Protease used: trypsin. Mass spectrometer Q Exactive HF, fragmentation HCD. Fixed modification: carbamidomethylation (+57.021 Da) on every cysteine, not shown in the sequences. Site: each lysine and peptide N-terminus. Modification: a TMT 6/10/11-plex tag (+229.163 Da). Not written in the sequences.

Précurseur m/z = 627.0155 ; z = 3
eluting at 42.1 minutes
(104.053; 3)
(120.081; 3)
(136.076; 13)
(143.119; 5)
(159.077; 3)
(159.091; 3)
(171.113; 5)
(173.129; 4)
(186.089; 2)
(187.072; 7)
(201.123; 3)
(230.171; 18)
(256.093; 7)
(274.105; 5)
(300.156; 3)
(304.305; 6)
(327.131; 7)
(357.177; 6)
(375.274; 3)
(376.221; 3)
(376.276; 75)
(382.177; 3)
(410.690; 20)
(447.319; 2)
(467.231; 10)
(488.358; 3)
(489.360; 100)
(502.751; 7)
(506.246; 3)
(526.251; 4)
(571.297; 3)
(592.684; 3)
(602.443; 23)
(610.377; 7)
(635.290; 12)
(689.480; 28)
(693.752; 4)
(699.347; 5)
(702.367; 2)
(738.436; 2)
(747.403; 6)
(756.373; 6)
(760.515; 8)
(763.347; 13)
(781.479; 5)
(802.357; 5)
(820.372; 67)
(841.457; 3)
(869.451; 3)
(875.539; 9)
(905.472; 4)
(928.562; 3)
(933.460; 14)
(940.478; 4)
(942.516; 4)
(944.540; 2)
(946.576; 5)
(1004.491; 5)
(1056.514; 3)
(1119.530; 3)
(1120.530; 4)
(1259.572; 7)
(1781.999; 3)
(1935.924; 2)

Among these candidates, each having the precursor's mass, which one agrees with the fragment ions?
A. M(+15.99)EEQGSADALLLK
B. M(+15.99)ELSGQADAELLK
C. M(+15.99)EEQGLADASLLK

C - M(+15.99)EEQGLADASLLK.

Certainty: near certain
Assignments:
- M immonium, 104.053
- internal GL-CO, 143.119
- internal AS, 159.077
- internal GL, 171.113
- internal SL-CO, 173.129
- internal QG, 186.089
- internal AD, 187.072
- internal SL, 201.123
- whole tag, 230.171
- internal DAS-H2O, 256.093
- internal DAS, 274.105
- internal LAD, 300.156
- internal GLAD, 357.177
- y1, 376.276
- y2, 489.360
- b2, 506.246
- b3-CH4SO, 571.297
- y3, 602.443
- b3, 635.290
- y4, 689.480
- b4-CH4SO, 699.347
- b5-CH4SO, 756.373
- y5, 760.515
- b4, 763.347
- b5-H2O, 802.357
- b5, 820.372
- b6-CH4SO, 869.451
- y6, 875.539
- y7-H2O, 928.562
- b6, 933.460
- y7, 946.576
- b7, 1004.491
- b10-H2O, 1259.572